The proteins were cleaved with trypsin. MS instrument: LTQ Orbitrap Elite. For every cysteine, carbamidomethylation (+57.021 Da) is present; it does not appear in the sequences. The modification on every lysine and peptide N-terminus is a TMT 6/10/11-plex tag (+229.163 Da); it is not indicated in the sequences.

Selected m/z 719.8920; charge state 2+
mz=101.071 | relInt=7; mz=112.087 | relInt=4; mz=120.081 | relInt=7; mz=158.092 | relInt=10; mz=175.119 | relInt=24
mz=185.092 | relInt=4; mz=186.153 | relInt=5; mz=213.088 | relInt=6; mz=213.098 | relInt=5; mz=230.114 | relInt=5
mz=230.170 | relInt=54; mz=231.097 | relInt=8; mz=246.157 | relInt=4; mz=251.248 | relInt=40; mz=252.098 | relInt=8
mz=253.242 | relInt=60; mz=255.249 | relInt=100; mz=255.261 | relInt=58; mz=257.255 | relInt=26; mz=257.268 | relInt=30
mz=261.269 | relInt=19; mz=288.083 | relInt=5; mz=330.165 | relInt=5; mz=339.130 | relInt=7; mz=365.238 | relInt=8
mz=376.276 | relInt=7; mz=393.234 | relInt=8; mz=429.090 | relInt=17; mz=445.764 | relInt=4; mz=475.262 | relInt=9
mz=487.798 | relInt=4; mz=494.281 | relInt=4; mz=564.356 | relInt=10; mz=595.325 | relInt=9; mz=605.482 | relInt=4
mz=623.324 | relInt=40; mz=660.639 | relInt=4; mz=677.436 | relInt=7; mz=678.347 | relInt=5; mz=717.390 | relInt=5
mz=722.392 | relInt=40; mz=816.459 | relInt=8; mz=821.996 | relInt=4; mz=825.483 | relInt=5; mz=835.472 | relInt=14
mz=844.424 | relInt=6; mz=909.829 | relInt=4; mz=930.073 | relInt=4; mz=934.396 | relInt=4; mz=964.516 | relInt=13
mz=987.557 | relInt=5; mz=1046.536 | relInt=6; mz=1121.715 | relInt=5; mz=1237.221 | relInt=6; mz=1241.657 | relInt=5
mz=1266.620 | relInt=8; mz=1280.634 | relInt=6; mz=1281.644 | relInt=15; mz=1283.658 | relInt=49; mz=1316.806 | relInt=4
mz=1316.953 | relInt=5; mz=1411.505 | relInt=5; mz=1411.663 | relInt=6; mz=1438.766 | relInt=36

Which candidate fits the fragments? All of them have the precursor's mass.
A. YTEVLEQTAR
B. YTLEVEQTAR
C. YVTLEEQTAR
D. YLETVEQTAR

Option A, YTEVLEQTAR. Matches among the b and y ions: 11 for A, 8 for B, 7 for C and 7 for D.

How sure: almost certain, 99%
Fragment annotation:
175.119 y1
246.157 y2
475.262 y4
717.390 y6
816.459 y7
393.234 b1
494.281 b2
623.324 b3
722.392 b4
835.472 b5
964.516 b6
158.092 y1-NH3
365.238 a1
595.325 a3
1438.766 precursor
330.165 int. TEV
101.071 Imm-Q
112.087 Imm-R-NH3
230.170 cleaved tag